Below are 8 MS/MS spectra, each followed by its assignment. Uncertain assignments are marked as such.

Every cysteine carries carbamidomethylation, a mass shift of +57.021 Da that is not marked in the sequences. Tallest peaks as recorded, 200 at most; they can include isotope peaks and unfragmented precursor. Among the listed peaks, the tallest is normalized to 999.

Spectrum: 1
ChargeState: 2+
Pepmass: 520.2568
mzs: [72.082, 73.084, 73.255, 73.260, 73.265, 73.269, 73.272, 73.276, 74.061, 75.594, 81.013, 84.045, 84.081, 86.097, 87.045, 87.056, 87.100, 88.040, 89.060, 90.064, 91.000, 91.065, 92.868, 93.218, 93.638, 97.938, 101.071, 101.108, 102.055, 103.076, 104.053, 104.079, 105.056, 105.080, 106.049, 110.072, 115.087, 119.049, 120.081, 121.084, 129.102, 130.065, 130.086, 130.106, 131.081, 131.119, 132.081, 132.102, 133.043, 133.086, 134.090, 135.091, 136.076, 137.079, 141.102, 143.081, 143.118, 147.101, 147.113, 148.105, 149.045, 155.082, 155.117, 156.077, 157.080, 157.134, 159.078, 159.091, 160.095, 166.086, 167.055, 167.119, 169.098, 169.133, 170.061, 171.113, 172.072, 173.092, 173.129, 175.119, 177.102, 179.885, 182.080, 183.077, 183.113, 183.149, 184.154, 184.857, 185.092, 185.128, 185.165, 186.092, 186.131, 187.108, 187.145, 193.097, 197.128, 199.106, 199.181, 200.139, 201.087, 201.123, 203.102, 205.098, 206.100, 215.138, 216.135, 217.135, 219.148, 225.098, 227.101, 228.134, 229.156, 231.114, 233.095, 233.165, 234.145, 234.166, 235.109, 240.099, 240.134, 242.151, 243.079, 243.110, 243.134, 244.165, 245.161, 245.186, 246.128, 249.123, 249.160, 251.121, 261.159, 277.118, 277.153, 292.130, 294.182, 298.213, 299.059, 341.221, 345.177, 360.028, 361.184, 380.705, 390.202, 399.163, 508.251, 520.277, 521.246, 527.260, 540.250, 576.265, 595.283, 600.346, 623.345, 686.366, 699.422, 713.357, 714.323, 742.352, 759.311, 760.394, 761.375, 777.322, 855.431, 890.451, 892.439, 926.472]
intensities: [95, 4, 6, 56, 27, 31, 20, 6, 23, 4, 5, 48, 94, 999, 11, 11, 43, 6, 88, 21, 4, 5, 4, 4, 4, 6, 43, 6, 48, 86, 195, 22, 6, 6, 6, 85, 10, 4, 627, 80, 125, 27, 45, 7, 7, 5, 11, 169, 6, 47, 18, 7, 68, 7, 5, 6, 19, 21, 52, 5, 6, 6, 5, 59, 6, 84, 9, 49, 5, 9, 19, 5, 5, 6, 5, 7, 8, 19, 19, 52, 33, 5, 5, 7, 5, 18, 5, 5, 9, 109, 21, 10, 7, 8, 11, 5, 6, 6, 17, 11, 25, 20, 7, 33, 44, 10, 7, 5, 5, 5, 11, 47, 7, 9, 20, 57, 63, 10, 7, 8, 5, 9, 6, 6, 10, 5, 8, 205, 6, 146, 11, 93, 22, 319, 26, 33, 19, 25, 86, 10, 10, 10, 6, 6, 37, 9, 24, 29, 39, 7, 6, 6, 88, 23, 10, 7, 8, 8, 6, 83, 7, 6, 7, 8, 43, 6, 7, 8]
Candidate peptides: not identified

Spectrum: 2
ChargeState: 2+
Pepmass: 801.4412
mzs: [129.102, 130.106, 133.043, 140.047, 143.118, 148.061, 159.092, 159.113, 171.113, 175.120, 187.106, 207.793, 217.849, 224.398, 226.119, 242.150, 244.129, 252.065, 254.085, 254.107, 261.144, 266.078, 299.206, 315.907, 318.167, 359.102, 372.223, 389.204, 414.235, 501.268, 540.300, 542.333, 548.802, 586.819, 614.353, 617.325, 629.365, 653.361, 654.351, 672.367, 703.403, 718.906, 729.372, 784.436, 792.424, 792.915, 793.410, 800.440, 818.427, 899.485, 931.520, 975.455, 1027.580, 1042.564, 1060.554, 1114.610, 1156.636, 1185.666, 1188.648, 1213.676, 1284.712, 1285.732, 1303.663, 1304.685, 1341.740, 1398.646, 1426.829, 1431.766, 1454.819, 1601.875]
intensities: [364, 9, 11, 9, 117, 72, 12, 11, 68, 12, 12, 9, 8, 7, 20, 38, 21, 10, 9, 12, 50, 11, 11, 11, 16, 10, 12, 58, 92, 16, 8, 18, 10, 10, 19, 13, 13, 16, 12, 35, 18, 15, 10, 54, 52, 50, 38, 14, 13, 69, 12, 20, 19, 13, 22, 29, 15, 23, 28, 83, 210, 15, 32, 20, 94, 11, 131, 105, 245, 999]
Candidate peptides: no confident match

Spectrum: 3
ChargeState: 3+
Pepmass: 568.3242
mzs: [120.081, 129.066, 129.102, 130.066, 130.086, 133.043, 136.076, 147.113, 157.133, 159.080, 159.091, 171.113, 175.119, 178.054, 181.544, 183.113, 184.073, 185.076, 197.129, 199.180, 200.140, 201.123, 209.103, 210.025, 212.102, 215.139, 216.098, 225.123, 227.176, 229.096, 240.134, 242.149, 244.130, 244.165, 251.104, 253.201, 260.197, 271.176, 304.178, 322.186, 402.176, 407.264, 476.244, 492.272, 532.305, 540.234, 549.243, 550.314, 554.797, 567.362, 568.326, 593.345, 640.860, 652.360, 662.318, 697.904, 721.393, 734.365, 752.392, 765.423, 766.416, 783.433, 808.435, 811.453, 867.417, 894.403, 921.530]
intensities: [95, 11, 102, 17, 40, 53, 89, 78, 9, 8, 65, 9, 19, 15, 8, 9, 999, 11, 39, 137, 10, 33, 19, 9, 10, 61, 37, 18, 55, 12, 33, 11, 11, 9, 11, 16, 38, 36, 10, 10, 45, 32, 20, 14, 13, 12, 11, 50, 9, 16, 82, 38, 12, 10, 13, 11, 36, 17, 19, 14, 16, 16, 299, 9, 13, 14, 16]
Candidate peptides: no confident match

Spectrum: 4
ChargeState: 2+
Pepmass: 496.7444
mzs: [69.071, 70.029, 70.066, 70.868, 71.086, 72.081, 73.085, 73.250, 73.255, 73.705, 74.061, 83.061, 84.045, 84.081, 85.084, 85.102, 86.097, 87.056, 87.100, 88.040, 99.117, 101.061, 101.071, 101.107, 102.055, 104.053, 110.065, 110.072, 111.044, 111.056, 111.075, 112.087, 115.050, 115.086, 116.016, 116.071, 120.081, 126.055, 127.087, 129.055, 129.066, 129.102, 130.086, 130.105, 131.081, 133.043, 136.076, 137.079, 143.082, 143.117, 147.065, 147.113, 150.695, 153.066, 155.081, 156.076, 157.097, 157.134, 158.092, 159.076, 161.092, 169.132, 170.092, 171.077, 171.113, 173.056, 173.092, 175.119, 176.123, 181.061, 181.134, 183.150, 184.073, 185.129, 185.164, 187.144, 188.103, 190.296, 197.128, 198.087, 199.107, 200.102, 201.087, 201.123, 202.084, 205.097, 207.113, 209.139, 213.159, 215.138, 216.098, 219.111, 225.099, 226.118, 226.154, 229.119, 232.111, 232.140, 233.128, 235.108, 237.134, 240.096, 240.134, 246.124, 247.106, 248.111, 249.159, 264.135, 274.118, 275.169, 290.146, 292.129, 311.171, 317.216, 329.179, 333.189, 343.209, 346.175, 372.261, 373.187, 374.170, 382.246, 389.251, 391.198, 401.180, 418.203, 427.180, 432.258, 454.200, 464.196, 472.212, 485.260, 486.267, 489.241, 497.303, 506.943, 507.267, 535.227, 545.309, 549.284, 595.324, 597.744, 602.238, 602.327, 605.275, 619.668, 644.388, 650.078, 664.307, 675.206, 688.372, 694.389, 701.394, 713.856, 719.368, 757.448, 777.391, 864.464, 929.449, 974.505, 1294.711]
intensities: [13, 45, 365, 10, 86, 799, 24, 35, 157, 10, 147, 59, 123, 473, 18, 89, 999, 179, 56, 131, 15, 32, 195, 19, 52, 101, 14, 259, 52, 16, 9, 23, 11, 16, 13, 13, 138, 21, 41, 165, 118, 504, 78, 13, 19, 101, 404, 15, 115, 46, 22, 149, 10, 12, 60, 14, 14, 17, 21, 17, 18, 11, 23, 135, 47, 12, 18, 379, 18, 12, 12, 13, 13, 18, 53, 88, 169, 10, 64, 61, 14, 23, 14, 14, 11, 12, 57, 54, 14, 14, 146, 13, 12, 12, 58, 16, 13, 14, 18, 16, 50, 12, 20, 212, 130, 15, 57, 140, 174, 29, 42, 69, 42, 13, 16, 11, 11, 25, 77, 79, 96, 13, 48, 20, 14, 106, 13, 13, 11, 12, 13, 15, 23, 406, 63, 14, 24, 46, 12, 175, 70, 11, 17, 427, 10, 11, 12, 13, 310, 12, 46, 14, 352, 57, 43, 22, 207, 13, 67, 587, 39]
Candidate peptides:
1. NTLDCTIR | 0.80
2. other | 0.20
Peak labels:
- imm T, 74.061
- imm L/I, 86.097
- a1, 87.056
- imm L/I iso1, 87.100
- imm D, 88.040
- imm R-NH3, 112.087
- imm C(cam), 133.043
- y1-NH3, 158.092
- y1, 175.119
- y1 iso1, 176.123
- a2, 188.103
- b2-H2O, 198.087
- b2, 216.098
- b3-H2O, 311.171
- b3, 329.179
- y3, 389.251
- b4-NH3, 427.180
- y4, 549.284
- y5, 664.307
- y6, 777.391

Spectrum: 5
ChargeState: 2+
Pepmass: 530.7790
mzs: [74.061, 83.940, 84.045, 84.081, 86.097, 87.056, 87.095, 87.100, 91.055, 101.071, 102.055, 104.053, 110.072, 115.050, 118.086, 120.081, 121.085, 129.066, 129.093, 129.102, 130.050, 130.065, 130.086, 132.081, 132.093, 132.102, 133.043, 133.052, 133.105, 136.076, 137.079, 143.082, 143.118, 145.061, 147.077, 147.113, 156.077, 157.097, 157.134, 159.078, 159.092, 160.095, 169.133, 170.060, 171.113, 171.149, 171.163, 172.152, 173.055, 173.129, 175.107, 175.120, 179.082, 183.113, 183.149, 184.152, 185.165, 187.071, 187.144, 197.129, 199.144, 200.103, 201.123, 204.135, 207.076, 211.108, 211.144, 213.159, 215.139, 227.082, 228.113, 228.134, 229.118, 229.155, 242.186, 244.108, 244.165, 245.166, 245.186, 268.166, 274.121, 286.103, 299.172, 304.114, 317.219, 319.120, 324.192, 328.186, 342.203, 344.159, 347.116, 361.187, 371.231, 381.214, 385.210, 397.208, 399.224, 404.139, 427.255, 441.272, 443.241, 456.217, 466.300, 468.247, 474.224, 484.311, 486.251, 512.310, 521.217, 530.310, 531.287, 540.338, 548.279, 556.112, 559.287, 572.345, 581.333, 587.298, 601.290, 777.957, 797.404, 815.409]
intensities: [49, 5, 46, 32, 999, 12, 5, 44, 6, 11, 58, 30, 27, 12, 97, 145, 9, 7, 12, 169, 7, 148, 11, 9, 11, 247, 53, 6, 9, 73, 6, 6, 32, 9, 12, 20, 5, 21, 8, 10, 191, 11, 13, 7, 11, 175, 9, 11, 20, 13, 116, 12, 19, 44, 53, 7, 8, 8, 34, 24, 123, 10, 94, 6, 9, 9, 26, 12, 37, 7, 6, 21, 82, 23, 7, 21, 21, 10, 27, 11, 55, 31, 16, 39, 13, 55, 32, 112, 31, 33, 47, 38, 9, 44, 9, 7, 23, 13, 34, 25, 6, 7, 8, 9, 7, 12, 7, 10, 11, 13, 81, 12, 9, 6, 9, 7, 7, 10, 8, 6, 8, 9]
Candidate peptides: no peptide assigned

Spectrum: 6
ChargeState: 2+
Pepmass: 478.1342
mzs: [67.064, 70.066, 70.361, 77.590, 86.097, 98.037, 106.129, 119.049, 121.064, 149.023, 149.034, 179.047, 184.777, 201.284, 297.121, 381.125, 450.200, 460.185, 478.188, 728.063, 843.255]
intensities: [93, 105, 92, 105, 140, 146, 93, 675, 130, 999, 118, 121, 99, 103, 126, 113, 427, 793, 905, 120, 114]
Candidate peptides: none found

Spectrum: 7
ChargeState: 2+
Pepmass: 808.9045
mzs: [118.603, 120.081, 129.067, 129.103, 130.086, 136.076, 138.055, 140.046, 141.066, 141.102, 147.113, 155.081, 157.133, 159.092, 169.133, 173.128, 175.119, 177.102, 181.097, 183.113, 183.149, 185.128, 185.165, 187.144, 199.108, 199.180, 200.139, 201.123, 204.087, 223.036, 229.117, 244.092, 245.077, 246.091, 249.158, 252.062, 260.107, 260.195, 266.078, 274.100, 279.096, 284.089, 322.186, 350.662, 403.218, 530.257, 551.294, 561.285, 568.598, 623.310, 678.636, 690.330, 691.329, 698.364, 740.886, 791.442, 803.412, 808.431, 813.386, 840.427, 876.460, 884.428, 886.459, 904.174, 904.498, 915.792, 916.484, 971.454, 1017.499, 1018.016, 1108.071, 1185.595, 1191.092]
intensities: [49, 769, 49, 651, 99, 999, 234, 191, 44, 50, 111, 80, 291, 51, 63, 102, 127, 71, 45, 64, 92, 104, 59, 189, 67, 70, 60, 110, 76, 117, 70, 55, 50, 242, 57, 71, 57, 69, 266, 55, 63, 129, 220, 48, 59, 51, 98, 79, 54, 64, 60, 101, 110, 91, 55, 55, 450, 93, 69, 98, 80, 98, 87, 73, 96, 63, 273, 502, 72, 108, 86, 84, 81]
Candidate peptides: no confident match

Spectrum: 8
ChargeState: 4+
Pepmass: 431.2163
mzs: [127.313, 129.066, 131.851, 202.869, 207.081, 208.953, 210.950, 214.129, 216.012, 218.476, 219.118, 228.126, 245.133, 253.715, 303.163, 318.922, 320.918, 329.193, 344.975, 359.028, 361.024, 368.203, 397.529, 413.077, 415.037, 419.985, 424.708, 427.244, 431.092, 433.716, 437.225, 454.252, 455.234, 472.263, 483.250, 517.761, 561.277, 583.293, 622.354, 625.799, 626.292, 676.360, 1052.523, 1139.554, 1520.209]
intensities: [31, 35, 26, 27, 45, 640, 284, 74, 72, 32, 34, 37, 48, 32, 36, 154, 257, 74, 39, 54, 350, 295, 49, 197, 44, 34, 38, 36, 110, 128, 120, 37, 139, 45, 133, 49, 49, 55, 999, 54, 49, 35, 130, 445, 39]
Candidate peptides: not identified

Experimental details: The sample was sourced from Nematostella vectensis. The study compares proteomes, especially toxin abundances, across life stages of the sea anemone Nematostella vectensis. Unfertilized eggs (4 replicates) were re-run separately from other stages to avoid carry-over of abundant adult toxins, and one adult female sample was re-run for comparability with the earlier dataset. Enzymatic digestion was performed using trypsin. Mass spectrometer: Q Exactive. Fragment peaks have been charge-reduced to 1+ wherever their charge could be determined.